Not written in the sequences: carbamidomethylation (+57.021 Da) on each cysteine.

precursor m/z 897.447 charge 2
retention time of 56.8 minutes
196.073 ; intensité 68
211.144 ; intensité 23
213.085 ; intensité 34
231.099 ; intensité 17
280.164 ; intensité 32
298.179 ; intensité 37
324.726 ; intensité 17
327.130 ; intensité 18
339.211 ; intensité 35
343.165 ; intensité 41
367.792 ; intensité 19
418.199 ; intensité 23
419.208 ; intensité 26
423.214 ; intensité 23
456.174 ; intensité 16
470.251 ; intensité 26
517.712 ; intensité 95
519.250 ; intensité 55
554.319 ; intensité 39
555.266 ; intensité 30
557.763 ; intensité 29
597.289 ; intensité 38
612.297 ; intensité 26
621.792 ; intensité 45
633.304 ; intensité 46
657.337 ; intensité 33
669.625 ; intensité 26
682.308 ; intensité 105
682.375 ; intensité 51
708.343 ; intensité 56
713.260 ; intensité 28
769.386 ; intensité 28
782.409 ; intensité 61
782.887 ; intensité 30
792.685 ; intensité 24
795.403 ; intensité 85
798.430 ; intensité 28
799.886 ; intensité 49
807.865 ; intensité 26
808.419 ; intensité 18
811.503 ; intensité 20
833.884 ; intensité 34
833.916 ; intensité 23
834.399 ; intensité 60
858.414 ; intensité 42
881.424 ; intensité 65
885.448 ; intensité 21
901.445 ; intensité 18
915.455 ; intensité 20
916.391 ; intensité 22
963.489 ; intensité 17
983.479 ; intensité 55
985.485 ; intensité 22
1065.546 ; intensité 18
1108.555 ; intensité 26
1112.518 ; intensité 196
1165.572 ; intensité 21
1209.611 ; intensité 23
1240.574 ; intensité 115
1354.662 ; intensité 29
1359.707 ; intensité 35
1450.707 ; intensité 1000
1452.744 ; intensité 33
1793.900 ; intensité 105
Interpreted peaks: 211.144 int. IP | 213.085 b2-H2O+ | 231.099 b2+ | 418.199 y3+ | 519.250 y4+ | 554.319 b5+ | 682.308 y5+ | 682.375 b6+ | 782.409 y13++ | 795.403 y6+ | 881.424 b8-NH3+ | 983.479 y8+ | 1112.518 y9+ | 1240.574 y10+ | 1450.707 y12+
Possible peptides:
* ETIPLQESTLYTQDR (confidence 99%)
Modifications: none | Intensity explained: 55% | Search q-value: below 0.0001 | Protein: Palmitoyl-protein thioesterase 1 (PPT1, P45478) | Residues: 254-268 | Order not fixed by the main ion series: E1-T2, P4-L5, S8-T9, Q13-R15

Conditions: The sample under study is from Bos taurus. Enzymatic digestion was performed using trypsin. The peptides were measured on timsTOF Pro.